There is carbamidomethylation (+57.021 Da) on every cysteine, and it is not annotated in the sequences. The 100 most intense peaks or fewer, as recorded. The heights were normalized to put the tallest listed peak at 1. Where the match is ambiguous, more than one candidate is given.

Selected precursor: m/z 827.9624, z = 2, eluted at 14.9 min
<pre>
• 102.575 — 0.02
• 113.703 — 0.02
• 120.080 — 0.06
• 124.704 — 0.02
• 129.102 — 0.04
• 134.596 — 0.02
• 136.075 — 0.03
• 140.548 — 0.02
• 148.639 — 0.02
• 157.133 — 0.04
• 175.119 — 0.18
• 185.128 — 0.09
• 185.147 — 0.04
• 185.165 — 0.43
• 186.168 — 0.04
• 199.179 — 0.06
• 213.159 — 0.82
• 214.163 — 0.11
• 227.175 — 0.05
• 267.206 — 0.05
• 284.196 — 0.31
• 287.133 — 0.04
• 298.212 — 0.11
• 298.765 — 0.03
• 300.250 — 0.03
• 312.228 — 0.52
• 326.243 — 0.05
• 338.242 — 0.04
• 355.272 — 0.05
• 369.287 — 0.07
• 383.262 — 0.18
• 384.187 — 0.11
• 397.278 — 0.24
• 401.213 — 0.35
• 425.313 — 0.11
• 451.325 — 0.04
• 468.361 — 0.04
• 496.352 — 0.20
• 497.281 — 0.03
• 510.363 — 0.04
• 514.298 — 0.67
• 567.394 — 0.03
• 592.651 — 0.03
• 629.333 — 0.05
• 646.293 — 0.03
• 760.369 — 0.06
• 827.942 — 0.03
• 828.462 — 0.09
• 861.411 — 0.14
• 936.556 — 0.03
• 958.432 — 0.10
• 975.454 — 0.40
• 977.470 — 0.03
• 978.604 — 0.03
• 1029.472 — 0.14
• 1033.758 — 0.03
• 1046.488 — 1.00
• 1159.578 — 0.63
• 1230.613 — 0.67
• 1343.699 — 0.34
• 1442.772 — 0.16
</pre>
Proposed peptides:
  LVVLAIANTMDLPER | firm
Molecular formula: C73H127N19O22S
Monoisotopic mass: 1653.9124 Da
Share of listed intensity explained: 87%
Bond coverage: 12 of 14
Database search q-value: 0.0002
Measured neutral mass: 1653.910 Da
Order not shown by the fragments: L1-V2, P13-E14
Matched peaks: 157.133 [LA-CO internal]; 175.119 [y1]; 185.128 [LA internal]; 185.165 [a2]; 186.168 [a2 M+1]; 213.159 [b2]; 214.163 [b2 M+1]; 284.196 [VLA internal]; 287.133 [y2-NH3]; 298.212 [LAI internal]; 312.228 [b3]; 383.262 [VVLA internal]; 384.187 [y3-NH3]; 397.278 [VLAI internal]; 401.213 [y3]; 425.313 [b4]; 496.352 [b5]; 514.298 [y4]; 629.333 [y5]; 760.369 [y6]; 861.411 [y7]; 958.432 [y8-NH3]; 975.454 [y8]; 1029.472 [y9-NH3]; 1046.488 [y9]; 1159.578 [y10]; 1230.613 [y11]; 1343.699 [y12]; 1442.772 [y13]

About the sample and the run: Sample conditions: material: cells. Protein digestion was performed with trypsin. The instrument was Orbitrap Fusion Lumos.